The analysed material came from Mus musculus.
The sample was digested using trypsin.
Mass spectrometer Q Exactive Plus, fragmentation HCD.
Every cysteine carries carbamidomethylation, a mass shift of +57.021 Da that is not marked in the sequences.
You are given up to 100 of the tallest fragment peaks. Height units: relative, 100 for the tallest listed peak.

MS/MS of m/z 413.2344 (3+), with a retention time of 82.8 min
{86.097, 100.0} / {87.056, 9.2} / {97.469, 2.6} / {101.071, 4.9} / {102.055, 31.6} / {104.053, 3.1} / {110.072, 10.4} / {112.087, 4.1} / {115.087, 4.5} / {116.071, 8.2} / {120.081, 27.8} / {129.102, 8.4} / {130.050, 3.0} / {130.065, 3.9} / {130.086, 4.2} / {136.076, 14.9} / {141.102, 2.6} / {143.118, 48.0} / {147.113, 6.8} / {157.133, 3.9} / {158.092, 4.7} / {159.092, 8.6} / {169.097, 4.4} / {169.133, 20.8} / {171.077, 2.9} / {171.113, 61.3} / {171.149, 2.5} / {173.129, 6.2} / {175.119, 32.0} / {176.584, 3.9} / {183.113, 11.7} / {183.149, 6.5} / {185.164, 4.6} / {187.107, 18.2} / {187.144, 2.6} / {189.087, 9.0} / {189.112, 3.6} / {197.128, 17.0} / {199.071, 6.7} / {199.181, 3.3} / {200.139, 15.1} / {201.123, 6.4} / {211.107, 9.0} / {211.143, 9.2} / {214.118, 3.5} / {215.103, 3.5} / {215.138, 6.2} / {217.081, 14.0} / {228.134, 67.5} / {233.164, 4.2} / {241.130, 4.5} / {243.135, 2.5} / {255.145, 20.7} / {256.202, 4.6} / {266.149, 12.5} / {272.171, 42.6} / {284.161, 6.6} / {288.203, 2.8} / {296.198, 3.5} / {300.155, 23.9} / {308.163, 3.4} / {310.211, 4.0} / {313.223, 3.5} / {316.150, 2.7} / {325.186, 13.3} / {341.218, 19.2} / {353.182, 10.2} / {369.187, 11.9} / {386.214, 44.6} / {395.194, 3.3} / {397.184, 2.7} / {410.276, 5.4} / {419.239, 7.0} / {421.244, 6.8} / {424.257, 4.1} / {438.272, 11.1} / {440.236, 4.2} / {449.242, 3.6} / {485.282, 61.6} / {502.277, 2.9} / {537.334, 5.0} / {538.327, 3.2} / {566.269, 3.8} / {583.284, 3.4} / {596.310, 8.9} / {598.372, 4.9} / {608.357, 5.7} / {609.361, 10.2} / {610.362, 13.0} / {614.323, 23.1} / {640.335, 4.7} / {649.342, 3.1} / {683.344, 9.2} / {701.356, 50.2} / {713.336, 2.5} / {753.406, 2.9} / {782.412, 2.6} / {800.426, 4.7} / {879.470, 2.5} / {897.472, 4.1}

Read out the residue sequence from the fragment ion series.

The precursor m/z of 413.2344 at charge 3+ translates to a neutral mass of 1236.681 Da.

y series, C-terminal residue first, counted from water plus a proton (19.018):
y1 175.119: +156.101 = R
y2 272.171: +97.052 = P
y3 386.214: +114.043 = N
y4 485.282: +99.068 = V
y5 614.323: +129.041 = maybe E
y6 701.356: +87.033 = S
y7 800.426: +99.070 = V
y8 897.472: +97.046 = P
Last y ion to whole peptide (MH+): 340.22 = an unresolved gap

Here is the b series, read from the N-terminus and starting from a proton (1.007):
b2 228.134: +227.127 = a gap consistent with A + R, or L/I + N, or Q + V
b3 341.218: +113.084 = L/I
b4 438.272: +97.054 = P
b5 537.334: +99.062 = V
b7 753.406: +216.072 = a gap consistent with D + T, or E + S

That gives (227.127 Da)LPVS(129.041 Da)VNPR; these steps do not settle the rest. I and L are not distinguished.

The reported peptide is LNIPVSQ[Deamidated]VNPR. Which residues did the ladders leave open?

The gap of 227.127 is LN, calculated 227.127.
The gap of 129.041 is Q[Deamidated], calculated 129.043.
Total: 1236.683 Da calculated, 1236.681 Da from the precursor.

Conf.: very strong
Marked peaks: 86.097: Imm-L/I, 228.134: b2, 485.282: y4, 701.356: y6, 386.214: y3, 272.171: y2, 175.119: y1, 614.323: y5, 169.133: int. PV-CO, 255.145: y2-NH3, 341.218: b3, 187.107: int. VS, 197.128: int. PV, 200.139: a2, 217.081: int. SQ[Deamidated], 325.186: int. NIP, 266.149: int. PVS-H2O, 369.187: y3-NH3, 438.272: b4, 211.143: int. IP, 87.056: Imm-N, 683.344: y6-H2O, 189.087: int. SQ[Deamidated]-CO, 211.107: b2-NH3, 421.244: b4-NH3, 199.071: int. SQ[Deamidated]-H2O, 284.161: int. PVS, 183.149: int. IP-CO, 410.276: a4, 537.334: b5, 158.092: y1-NH3, 800.426: y7, 169.097: int. VS-H2O, 440.236: y8-H2O 2+, 112.087: Imm-R-NH3, 424.257: int. NIPV, 897.472: y8, 310.211: int. IPV, 449.242: y8 2+, 214.118: int. VN, 313.223: a3, 753.406: b7, 316.150: int. VSQ[Deamidated], 782.412: y7-H2O, 879.470: y8-H2O